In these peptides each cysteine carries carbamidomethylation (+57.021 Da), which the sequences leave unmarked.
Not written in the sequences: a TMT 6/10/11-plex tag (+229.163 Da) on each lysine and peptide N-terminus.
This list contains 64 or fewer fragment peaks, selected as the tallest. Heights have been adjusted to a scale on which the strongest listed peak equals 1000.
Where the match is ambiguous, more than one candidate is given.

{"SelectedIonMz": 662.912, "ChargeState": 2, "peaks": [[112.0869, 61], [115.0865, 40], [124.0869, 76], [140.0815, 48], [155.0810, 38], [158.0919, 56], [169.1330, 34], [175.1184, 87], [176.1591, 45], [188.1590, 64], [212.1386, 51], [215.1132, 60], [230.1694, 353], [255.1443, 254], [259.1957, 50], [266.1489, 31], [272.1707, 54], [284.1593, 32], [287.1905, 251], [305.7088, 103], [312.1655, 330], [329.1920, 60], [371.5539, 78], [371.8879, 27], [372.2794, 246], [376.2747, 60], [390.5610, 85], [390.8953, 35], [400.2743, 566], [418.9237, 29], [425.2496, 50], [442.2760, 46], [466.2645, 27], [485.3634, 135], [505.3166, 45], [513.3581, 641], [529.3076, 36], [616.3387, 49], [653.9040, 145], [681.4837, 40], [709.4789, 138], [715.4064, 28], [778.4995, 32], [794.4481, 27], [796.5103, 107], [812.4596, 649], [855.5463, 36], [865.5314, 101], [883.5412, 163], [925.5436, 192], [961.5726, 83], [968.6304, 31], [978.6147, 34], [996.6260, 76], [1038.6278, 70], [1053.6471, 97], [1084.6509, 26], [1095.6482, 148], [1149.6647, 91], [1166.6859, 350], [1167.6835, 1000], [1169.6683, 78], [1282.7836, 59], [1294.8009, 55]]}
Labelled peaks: [(175.1184, "y1 +R"), (272.1707, "y2 +P"), (329.1920, "y3 +G"), (442.2760, "y4 +L"), (529.3076, "y5 +S"), (616.3387, "y6 +S"), (715.4064, "y7 +V"), (812.4596, "y8 +P"), (925.5436, "y9 +L"), (1038.6278, "y10 +L"), (287.1905, "b1 +G"), (400.2743, "b2 +L"), (513.3581, "b3 +L"), (709.4789, "b5 +PV"), (796.5103, "b6 +S"), (883.5412, "b7 +S"), (996.6260, "b8 +L"), (1053.6471, "b9 +G"), (158.0919, "y1-NH3"), (255.1443, "y2-NH3"), (312.1655, "y3-NH3"), (425.2496, "y4-NH3"), (794.4481, "y8-H2O"), (778.4995, "b6-H2O"), (865.5314, "b7-H2O"), (978.6147, "b8-H2O"), (259.1957, "a1"), (372.2794, "a2"), (485.3634, "a3"), (681.4837, "a5"), (855.5463, "a7"), (968.6304, "a8"), (653.9040, "p-H2O²⁺"), (155.0810, "internal GP"), (266.1489, "internal PVS-H2O"), (284.1593, "internal PVS"), (112.0869, "imm R-NH3"), (230.1694, "intact tag")]
Assignment: GLLPVSSLGPR
Reliability: confident
Runners-up: none in contention
PTMs: only the fixed ones
Theoretical neutral mass: 1323.8077 Da
Share of listed intensity explained: 66%
Bond coverage: 10 of 10
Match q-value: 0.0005
From protein: Ig-like domain-containing protein (NEMVEDRAFT_v1g6574, A7T5N3)
Measured neutral mass: 1323.809 Da
Order not fixed by the main ion series: none

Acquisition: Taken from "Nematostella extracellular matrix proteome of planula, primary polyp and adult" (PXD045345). Material from Nematostella vectensis was analysed. Recorded for this sample: material: decellularized mesoglea (extracellular matrix). Proteolytic enzyme: trypsin. Recorded on Q Exactive.